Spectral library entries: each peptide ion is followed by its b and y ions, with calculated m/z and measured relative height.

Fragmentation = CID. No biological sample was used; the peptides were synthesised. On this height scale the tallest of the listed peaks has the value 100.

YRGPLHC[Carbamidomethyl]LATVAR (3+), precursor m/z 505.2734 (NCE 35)
BEGIN PEAKS
175.119|7.0 = y1
223.640|1.0 = y4++
246.156|13.0 = y2
259.158|2.0 = y5++
294.169|1.0 = b5++
320.172|4.0 = b2
345.224|9.0 = y3
362.698|70.0 = b6++
377.193|4.0 = b3
395.716|16.0 = y7++
442.713|100.0 = b7++
446.272|40.0 = y4
464.245|28.0 = y8++
474.246|14.0 = b4
499.255|93.0 = b8++
517.309|84.0 = y5
520.787|8.0 = y9++
534.774|37.0 = b9++
569.313|2.0 = y10++
585.298|5.0 = b10++
587.330|33.0 = b5
597.824|11.0 = y11++
630.393|68.0 = y6
634.832|7.0 = b11++
670.351|9.0 = b12++
675.875|3.0 = y12++
724.389|34.0 = b6
790.424|68.0 = y7
884.420|1.0 = b7
END PEAKS

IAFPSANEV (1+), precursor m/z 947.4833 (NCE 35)
BEGIN PEAKS
429.250|1.0 = b4
516.282|3.0 = b5
519.241|1.0 = y5
587.319|10.0 = b6
616.294|100.0 = y6
701.362|9.0 = b7
763.362|77.0 = y7
830.404|38.0 = b8
END PEAKS

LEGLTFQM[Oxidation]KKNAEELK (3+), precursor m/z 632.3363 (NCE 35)
BEGIN PEAKS
243.134|12.1 = b2
260.197|9.1 = y2
300.155|9.1 = b3
413.239|1.5 = b4
518.282|3.0 = y4
553.797|1.5 = y9++
589.319|9.1 = y5
596.823|1.5 = b10++
617.827|3.0 = y10++
691.361|9.1 = y11++
703.362|4.5 = y6
741.885|33.3 = y12++
753.885|7.6 = b13++
798.427|10.6 = y13++
818.406|34.8 = b14++
826.937|100.0 = y14++
831.457|1.5 = y7
874.948|7.6 = b15++
891.459|33.3 = y15++
END PEAKS

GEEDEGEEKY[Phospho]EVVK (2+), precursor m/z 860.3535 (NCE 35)
BEGIN PEAKS
246.181|3.0 = y2
316.114|11.0 = b3
345.250|18.0 = y3
431.141|14.0 = b4
474.292|15.0 = y4
487.733|6.0 = y7++
502.196|4.0 = b9++
552.255|1.0 = y8++
560.183|22.0 = b5
580.765|42.0 = y9++
617.205|10.0 = b6
623.711|11.0 = b10++
645.287|73.0 = y10++
688.232|42.0 = b11++
702.800|94.0 = y11++
717.322|43.0 = y5
737.766|18.0 = b12++
746.247|19.0 = b7
767.321|53.0 = y12++
787.301|19.0 = b13++
831.843|15.0 = y13++
845.417|44.0 = y6
875.290|9.0 = b8
974.459|9.0 = y7
1003.385|6.0 = b9
1103.502|12.0 = y8
1160.523|100.0 = y9
1246.415|8.0 = b10
1289.566|12.0 = y10
1375.457|36.0 = b11
1404.593|5.0 = y11
1474.526|63.0 = b12
1573.594|62.0 = b13
END PEAKS

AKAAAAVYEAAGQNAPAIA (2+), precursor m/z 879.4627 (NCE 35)
BEGIN PEAKS
342.214|3.0 = b4
371.229|24.0 = y4
413.251|4.0 = b5
438.235|2.0 = b9++
442.266|7.0 = y5
484.288|8.0 = b6
537.783|2.0 = b12++
556.309|5.0 = y6
583.356|28.0 = b7
658.833|4.0 = b14++
684.367|5.0 = y7
694.352|13.0 = b15++
741.389|14.0 = y8
742.878|13.0 = b16++
746.420|17.0 = b8
778.397|32.0 = b17++
812.426|19.0 = y9
834.939|100.0 = b18++
843.944|9.0 = y18++
946.499|14.0 = b10
1012.506|9.0 = y11
1017.536|23.0 = b11
1074.558|5.0 = b12
1175.569|26.0 = y12
1202.616|9.0 = b13
1274.638|5.0 = y13
1316.659|8.0 = b14
1345.675|5.0 = y14
1387.696|42.0 = b15
1416.712|2.0 = y15
1487.749|2.0 = y16
1555.786|1.0 = b17
END PEAKS

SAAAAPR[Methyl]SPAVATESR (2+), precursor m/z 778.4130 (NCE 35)
BEGIN PEAKS
230.114|1.0 = b3
262.151|40.0 = y2
301.151|10.0 = b4
372.188|4.0 = b5
391.194|2.0 = y3
415.722|3.0 = y8++
447.743|2.0 = b10++
459.238|2.0 = y9++
469.241|2.0 = b6
492.241|21.0 = y4
497.277|8.0 = b11++
532.796|5.0 = b12++
544.296|5.0 = y10++
563.278|11.0 = y5
583.320|3.0 = b13++
592.823|17.0 = y11++
628.341|9.0 = y12++
639.357|15.0 = b7
647.841|7.0 = b14++
662.347|9.0 = y6
663.860|10.0 = y13++
691.357|10.0 = b15++
699.378|8.0 = y14++
726.389|7.0 = b8
733.384|6.0 = y7
734.897|6.0 = y15++
823.442|1.0 = b9
830.437|40.0 = y8
894.479|13.0 = b10
917.469|57.0 = y9
993.548|28.0 = b11
1064.585|39.0 = b12
1087.585|2.0 = y10
1165.632|13.0 = b13
1184.638|3.0 = y11
1294.675|100.0 = b14
1381.707|12.0 = b15
1468.787|1.0 = y15
END PEAKS

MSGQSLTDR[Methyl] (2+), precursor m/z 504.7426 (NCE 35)
BEGIN PEAKS
189.135|28.0 = y1
219.080|25.0 = b2
259.650|2.0 = y4++
276.101|19.0 = b3
303.166|3.0 = y5++
304.162|13.0 = y2
367.196|5.0 = y6++
395.706|6.0 = y7++
404.160|54.0 = b4
405.209|60.0 = y3
439.222|17.0 = y8++
491.192|17.0 = b5
518.293|29.0 = y4
604.276|14.0 = b6
605.325|100.0 = y5
705.324|4.0 = b7
733.384|34.0 = y6
790.405|73.0 = y7
820.351|7.0 = b8
877.437|40.0 = y8
END PEAKS

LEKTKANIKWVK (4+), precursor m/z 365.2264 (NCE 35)
BEGIN PEAKS
147.113|3.6 = y1
186.118|1.8 = b3++
187.457|3.6 = y4+++
200.795|3.6 = b5+++
243.134|5.4 = b2
246.181|1.8 = y2
280.681|1.8 = y4++
286.845|12.5 = y7+++
300.183|3.6 = b8+++
329.543|5.4 = y8+++
336.208|1.8 = b6++
337.223|10.7 = y5++
342.882|7.1 = b9+++
393.229|3.6 = b7++
394.245|5.4 = y6++
404.908|3.6 = b10+++
405.924|30.3 = y10+++
429.763|7.1 = y7++
432.261|12.5 = y3
437.931|17.9 = b11+++
449.771|100.0 = b8++
472.277|3.6 = b4
493.811|1.8 = y8++
513.819|5.4 = b9++
544.335|14.3 = y9++
560.355|7.1 = y4
600.372|3.6 = b5
656.393|1.8 = b11++
END PEAKS

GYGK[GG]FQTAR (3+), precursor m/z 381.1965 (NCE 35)
BEGIN PEAKS
174.106|1.0 = y3++
175.119|5.0 = y1
221.092|50.0 = b2
238.135|12.0 = y4++
246.156|16.0 = y2
260.629|12.0 = b4++
278.114|5.0 = b3
311.669|38.0 = y5++
334.164|29.0 = b5++
347.204|73.0 = y3
398.193|57.0 = b6++
432.738|15.0 = y6++
448.717|7.0 = b7++
461.249|100.0 = y7++
475.262|15.0 = y4
520.251|14.0 = b4
542.780|1.0 = y8++
622.331|5.0 = y5
667.320|5.0 = b5
END PEAKS

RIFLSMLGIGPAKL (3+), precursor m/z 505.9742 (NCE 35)
BEGIN PEAKS
243.158|2.0 = y5++
260.197|6.0 = y2
299.700|6.0 = y6++
328.211|7.0 = y7++
374.712|6.0 = b6++
384.753|10.0 = y8++
417.261|5.0 = b3
428.287|46.0 = y4
431.254|39.0 = b7++
450.273|4.0 = y9++
459.765|33.0 = b8++
485.308|95.0 = y5
493.789|5.0 = y10++
516.307|20.0 = b9++
530.345|2.0 = b4
544.818|64.0 = b10++
593.344|2.0 = b11++
598.392|9.0 = y6
617.377|2.0 = b5
623.865|6.0 = y12++
628.863|19.0 = b12++
655.414|25.0 = y7
680.407|2.0 = y13++
692.910|100.0 = b13++
748.417|16.0 = b6
768.498|5.0 = y8
861.502|6.0 = b7
899.538|1.0 = y9
918.523|19.0 = b8
1031.607|2.0 = b9
END PEAKS